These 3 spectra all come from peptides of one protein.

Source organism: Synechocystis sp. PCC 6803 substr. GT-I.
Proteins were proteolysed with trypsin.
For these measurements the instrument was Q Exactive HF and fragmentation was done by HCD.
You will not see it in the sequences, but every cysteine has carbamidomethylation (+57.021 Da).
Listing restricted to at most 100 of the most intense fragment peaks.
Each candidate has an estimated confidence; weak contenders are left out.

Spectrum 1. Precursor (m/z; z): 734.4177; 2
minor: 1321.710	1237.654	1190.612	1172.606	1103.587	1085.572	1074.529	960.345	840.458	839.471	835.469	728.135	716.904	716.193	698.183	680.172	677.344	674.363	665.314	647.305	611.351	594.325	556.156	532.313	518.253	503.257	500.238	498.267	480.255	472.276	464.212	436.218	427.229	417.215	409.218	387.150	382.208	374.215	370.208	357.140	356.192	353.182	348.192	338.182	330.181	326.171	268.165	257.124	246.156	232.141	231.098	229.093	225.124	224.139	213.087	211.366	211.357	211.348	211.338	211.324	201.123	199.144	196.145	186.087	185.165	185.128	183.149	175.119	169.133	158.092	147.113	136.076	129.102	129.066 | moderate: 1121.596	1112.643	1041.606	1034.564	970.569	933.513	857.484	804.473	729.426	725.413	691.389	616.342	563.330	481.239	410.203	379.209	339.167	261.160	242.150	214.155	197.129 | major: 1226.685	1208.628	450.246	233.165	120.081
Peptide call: QINAALQLLEQAR (99%)
Peaks accounted for: 158.09 is y1-NH3 | 175.12 is y1 | 185.13 is int(AL) | 186.09 is int(NA) | 214.16 is a2 | 224.14 is b2-H2O | 225.12 is b2-NH3 | 242.15 is b2 | 246.16 is y2 | 257.12 is int(NAA) | 338.18 is b3-H2O | 339.17 is b3-NH3 | 356.19 is b3 | 370.21 is int(INAA) | 374.22 is y3 | 409.22 is b4-H2O | 410.20 is b4-NH3 | 427.23 is b4 | 480.26 is b5-H2O | 481.24 is b5-NH3 | 498.27 is b5 | 503.26 is y4 | 594.33 is b6-NH3 | 611.35 is b6 | 616.34 is y5 | 725.41 is prec-H2O++ | 729.43 is y6 | 835.47 is b8-NH3 | 839.47 is y7-H2O | 840.46 is y7-NH3 | 857.48 is y7 | 970.57 is y8 | 1041.61 is y9 | 1112.64 is y10 | 1226.69 is y11
Likely also present: FLSSTELQIAFGR [z=2] - 232.14 is y2 | 261.16 is b2 | 348.19 is b3 | 379.21 is y3 | 450.25 is y4 | 563.33 is y5 | 665.31 is b6 | 691.39 is y6 | 804.47 is y7 | 933.51 is y8 | 1034.56 is y9 | 1121.60 is y10 | 1208.63 is y11 | 1237.65 is b11 | 1321.71 is y12

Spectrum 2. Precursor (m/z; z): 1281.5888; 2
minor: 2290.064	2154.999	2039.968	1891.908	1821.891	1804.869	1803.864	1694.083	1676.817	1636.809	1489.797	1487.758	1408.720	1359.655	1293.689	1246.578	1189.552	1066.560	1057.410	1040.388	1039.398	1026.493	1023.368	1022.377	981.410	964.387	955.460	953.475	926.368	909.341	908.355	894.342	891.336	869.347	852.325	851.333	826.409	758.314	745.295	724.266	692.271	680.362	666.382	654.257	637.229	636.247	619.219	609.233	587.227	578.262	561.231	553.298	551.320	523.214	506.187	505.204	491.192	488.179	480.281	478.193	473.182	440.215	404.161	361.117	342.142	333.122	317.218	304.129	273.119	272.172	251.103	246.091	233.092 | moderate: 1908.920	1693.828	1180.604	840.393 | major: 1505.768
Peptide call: YSASNMSQGMPDINLLCEAYGIK (99%)
Peaks accounted for: 233.09 is b2-H2O | 246.09 is int(NM) | 251.10 is b2 | 273.12 is int(ASN) | 304.13 is b3-H2O | 317.22 is y3 | 333.12 is int(SNM) | 361.12 is int(CEA) | 404.16 is int(ASNM) | 440.22 is int(PDIN) | 480.28 is y4 | 505.20 is b5-H2O | 506.19 is b5-NH3 | 523.21 is b5 | 551.32 is y5 | 553.30 is int(PDINL) | 636.25 is b6-H2O | 637.23 is b6-NH3 | 654.26 is b6 | 666.38 is int(PDINLL) | 680.36 is y6 | 724.27 is b7-NH3 | 840.39 is y7 | 851.33 is b8-H2O | 852.33 is b8-NH3 | 869.35 is b8 | 908.36 is b9-H2O | 909.34 is b9-NH3 | 926.37 is b9 | 953.48 is y8 | 1039.40 is b10-H2O | 1040.39 is b10-NH3 | 1057.41 is b10 | 1066.56 is y9 | 1180.60 is y10 | 1293.69 is y11 | 1408.72 is y12 | 1487.76 is y13-H2O | 1505.77 is y13 | 1636.81 is y14 | 1676.82 is y15-NH3 | 1693.83 is y15 | 1803.86 is y16-H2O | 1804.87 is y16-NH3 | 1821.89 is y16 | 1891.91 is y17-NH3 | 1908.92 is y17 | 2039.97 is y18

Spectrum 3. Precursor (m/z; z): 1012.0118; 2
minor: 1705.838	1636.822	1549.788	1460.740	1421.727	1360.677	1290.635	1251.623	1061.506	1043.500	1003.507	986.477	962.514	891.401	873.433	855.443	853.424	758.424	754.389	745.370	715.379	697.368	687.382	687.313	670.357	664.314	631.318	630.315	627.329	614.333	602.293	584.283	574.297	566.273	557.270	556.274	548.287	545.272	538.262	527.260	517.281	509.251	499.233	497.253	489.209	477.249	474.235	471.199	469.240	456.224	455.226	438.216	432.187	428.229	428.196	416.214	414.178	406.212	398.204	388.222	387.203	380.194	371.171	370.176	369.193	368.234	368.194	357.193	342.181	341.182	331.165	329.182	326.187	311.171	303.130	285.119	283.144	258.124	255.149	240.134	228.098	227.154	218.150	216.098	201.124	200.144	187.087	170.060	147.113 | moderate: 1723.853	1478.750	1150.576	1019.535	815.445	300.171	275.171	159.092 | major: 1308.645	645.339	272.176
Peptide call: WISSAGLGTMGFGLPAAMGAK (99%)
Peaks accounted for: 147.11 is y1 | 159.09 is imm(W) | 201.12 is y2-NH3 | 216.10 is int(SAG) | 218.15 is y2 | 240.13 is int(PAA) | 272.18 is a2 | 275.17 is y3 | 300.17 is b2 | 303.13 is int(SSAG) | 329.18 is int(SAGL) | 369.19 is b3-H2O | 387.20 is b3 | 406.21 is y4 | 428.20 is int(PAAMG) | 456.22 is b4-H2O | 474.24 is b4 | 477.25 is y5 | 499.23 is int(PAAMGA) | 517.28 is a5 | 527.26 is b5-H2O | 545.27 is b5 | 548.29 is y6 | 574.30 is a6 | 584.28 is b6-H2O | 602.29 is b6 | 645.34 is y7 | 687.38 is a7 | 697.37 is b7-H2O | 715.38 is b7 | 754.39 is b8-H2O | 758.42 is y8 | 815.45 is y9 | 853.42 is y19-H2O++ | 855.44 is b9-H2O | 962.51 is y10 | 986.48 is b10-H2O | 1003.51 is prec-NH3++ | 1019.54 is y11 | 1043.50 is b11-H2O | 1061.51 is b11 | 1150.58 is y12 | 1251.62 is y13 | 1290.64 is y14-H2O | 1308.65 is y14 | 1360.68 is b14-H2O | 1421.73 is y15 | 1460.74 is y16-H2O | 1478.75 is y16 | 1549.79 is y17 | 1636.82 is y18 | 1705.84 is y19-H2O | 1723.85 is y19

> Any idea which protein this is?
Acetolactate synthase (ilvG, P73913).

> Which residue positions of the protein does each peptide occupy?
QINAALQLLEQAR (215-227), WISSAGLGTMGFGLPAAMGAK (432-452), YSASNMSQGMPDINLLCEAYGIK (511-533).

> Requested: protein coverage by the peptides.
Of the 621 residues in the protein, the peptides cover 57, or 9%.